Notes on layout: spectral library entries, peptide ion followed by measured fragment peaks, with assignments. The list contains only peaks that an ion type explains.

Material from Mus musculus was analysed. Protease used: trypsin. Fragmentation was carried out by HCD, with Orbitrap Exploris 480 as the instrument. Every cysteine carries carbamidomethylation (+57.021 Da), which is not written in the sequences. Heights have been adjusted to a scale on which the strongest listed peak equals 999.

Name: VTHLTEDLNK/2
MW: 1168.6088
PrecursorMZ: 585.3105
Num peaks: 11
110.07 647 imm(H)
129.10 999 y1-H2O
130.09 137 y1-NH3
147.11 251 y1
261.16 76 y2
320.17 71 b3-H2O
338.18 170 b3
485.25 115 y8 2+
719.36 112 y6
796.38 59 b7
832.44 114 y7
Conf.: 0.99

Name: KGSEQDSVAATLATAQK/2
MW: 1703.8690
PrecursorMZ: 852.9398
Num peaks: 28
129.10 999 y1-H2O
130.09 244 y1-NH3
147.11 610 y1
257.16 402 y2-H2O
258.14 772 y2-NH3
275.17 544 y2
346.21 666 y3
447.26 779 y4
487.23 234 b10 2+
518.29 574 y5
528.75 702 b11-H2O 2+
537.76 482 b11 2+
585.29 570 b12-H2O 2+
631.38 276 y6
645.28 503 b6
831.38 553 b8
844.43 782 precursor-NH3 2+
874.50 677 y9
902.42 497 b9
1056.49 590 b11-H2O
1060.60 445 y11
1074.51 783 b11
1169.58 234 b12-H2O
1175.62 340 y12
1187.59 367 b12
1258.63 388 b13
1430.71 278 b15
1576.77 223 y16
Conf.: 0.99

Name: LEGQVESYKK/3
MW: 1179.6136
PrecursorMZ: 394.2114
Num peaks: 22
129.10 999 y1-H2O
130.09 153 y1-NH3
136.08 331 imm(Y)
147.11 232 y1
186.09 463 internal GQ
201.12 97 internal VE-CO
215.14 444 a2
229.12 59 internal VE
243.13 207 b2
257.20 55 y2-H2O
275.21 200 y2
292.17 153 internal YK
297.12 365 internal EGQ-H2O
315.13 102 internal EGQ
432.24 53 y7-H2O 2+
432.73 113 y7-NH3 2+
438.27 94 y3
469.75 60 y8 2+
525.30 321 y4
636.34 152 y5-H2O
654.35 380 y5
753.41 350 y6
Conf.: 0.99

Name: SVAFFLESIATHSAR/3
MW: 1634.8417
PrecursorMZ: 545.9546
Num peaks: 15
110.07 239 imm(H)
120.08 999 imm(F)
159.11 741 a2
175.12 182 y1
187.11 304 b2
191.12 141 internal AF-CO
219.11 148 internal AF
258.14 149 b3
366.18 103 internal AFF
413.21 153 y8-NH3 2+
571.29 126 y5
642.33 288 y6
842.45 262 y8
971.49 246 y9
1084.58 130 y10
Conf.: 0.99

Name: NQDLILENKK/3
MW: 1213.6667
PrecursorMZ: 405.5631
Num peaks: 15
129.10 994 y1-H2O
130.09 366 y1-NH3
147.11 744 y1
226.08 160 b2-NH3
243.11 217 b2
275.21 196 y2
316.19 577 y5 2+
358.13 379 b3
372.74 192 y6 2+
389.25 449 y3
471.22 158 b4
500.28 364 y4-H2O
518.29 723 y4
631.38 999 y5
744.46 243 y6
Conf.: 0.99